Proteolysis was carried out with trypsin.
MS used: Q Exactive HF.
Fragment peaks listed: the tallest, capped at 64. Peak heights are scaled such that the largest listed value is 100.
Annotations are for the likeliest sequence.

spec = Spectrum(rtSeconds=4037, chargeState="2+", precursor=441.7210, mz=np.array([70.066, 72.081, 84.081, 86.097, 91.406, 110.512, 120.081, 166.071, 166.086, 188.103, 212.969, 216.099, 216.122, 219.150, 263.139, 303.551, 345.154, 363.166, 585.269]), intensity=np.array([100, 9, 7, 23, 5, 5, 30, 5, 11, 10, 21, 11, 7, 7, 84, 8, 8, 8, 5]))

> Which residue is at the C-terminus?
It is phenylalanine (F).

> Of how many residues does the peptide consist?
Residue count: 8.

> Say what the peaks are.
m/z 70.066: P immonium
m/z 72.081: V immonium
m/z 120.081: F immonium
m/z 166.086: y1
m/z 188.103: a2
m/z 216.099: b2
m/z 263.139: y2
m/z 345.154: b3-18
m/z 363.166: b3

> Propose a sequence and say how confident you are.
NTFVGTPF - 95%

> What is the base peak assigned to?
Peak at m/z 70.066, assigned P immonium: the immonium ion of proline.